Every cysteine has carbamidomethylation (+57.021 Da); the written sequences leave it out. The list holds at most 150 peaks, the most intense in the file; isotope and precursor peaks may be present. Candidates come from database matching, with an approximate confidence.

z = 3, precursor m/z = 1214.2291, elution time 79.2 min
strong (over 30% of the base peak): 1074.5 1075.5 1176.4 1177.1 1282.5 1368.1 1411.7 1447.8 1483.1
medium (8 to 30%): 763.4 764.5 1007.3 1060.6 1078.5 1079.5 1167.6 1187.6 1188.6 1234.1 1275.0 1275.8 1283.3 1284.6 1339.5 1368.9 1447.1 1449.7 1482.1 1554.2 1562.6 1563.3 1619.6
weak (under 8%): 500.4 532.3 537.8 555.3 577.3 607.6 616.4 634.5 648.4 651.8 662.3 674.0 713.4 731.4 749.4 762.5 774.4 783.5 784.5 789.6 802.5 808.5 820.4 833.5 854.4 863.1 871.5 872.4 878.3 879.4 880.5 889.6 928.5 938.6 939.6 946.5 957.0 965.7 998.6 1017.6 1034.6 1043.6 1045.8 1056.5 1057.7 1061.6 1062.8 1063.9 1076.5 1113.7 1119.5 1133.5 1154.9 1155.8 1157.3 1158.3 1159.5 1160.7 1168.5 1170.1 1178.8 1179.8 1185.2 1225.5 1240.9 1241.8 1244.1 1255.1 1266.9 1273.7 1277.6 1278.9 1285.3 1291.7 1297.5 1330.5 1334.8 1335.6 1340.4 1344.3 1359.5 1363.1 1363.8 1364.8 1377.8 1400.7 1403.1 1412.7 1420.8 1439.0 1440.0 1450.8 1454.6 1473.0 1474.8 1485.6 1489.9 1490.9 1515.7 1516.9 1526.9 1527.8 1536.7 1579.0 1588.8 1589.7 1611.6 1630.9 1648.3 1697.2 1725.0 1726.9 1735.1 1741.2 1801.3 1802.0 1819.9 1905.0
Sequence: TATMLCAASGNPDPEITWFKDFLPVDTSNNN[Deamidated]GR
Confidence: 0.65
Lower-ranked matches: TATMLCAASGNPDPEITWFKDFLPVDTSNN[Deamidated]NGR (0.15); TATMLCAASGNPDPEITWFKDFLPVDTSN[Deamidated]NNGR (0.15)
Positional isomers that this scan does not fully resolve.
Observed mass: 3639.665 Da
Labelled peaks (first sequence):
662.3 y6
749.4 b7
763.4 y7
764.5 y7 iso1
820.4 b8
878.3 y8
1060.6 b11-H2O
1074.5 y10
1075.5 y10 iso1
1078.5 b11
1176.4 y20^2
1187.6 y11
1188.6 y11 iso1
1234.1 y21^2
1275.0 b23-H2O^2
1282.5 y22^2
1284.6 b23^2
1334.8 y12
1339.5 y23^2
1368.1 y24^2
1447.1 y26^2
1449.7 y13
1450.8 y13 iso1
1482.1 y27^2
1562.6 y28^2

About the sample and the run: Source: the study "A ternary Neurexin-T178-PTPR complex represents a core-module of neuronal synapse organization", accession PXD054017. The study covers Mus musculus and Rattus norvegicus. Recorded for this sample: material: brain membrane fraction; treatment: affinity purification with anti-NRX1-3; method: Orbitrap Elite, CID top10. Digestion enzyme: trypsin. The technique used to fragment the peptides was CID. Fragment masses are of low resolution, good to about 0.5 m/z.